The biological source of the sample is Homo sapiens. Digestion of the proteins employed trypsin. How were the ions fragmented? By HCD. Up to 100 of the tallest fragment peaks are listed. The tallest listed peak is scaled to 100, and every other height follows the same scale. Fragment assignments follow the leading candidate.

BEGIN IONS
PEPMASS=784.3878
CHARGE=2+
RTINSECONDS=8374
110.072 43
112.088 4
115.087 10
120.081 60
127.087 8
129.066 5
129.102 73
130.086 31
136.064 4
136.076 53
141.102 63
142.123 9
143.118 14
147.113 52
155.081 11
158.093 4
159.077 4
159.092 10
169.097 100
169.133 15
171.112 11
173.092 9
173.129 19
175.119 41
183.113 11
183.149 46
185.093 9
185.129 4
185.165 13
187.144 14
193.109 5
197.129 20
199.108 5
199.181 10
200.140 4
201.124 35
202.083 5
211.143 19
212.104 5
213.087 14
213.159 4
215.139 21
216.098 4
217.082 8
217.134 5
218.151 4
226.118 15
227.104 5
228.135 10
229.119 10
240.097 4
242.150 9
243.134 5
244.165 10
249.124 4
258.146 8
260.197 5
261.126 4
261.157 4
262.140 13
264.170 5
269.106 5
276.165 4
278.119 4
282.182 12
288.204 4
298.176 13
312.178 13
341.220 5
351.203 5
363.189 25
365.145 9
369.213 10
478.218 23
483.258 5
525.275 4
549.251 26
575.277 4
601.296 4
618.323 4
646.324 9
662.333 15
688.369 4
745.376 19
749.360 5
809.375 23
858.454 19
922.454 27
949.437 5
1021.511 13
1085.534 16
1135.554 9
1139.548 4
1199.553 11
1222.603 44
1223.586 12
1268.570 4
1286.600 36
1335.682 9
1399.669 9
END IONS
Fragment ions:
  147.113 y1 +K
  262.140 y2 +D
  363.189 y3 +T
  478.218 y4 +D
  549.251 y5 +A
  662.333 y6 +L
  809.375 y7 +M(ox)
  922.454 y8 +I
  1085.534 y9 +Y
  1199.553 y10 +N
  1286.600 y11 +S
  1399.669 y12 +I
  169.097 b2 +AP
  282.182 b3 +I
  369.213 b4 +S
  483.258 b5 +N
  646.324 b6 +Y
  129.102 y1-H2O
  130.086 y1-NH3
  745.376 y7-CH4SO
  858.454 y8-CH4SO
  1222.603 y11-CH4SO
  1268.570 y11-H2O
  1335.682 y12-CH4SO
  264.170 b3-H2O
  351.203 b4-H2O
  141.102 a2
  341.220 a4
  618.323 a6
  298.176 internal-PIS
  365.145 internal-SNY
  688.369 internal-PISNYI
  136.076 imm. Y
Hits:
  APISNYIM(ox)LADTDK	high
Modifications: oxidation on M8
Formula: C68H110N16O24S
Calculated mass: 1566.7600 Da
Error: +0.7 ppm
Share of listed intensity explained: 51%
Bonds covered: 12 of 13
From protein: Endoribonuclease Dicer (DICER1, Q9UPY3)
Residues: 555-568
Observed mass: 1566.761 Da
Order taken from the database: A1-P2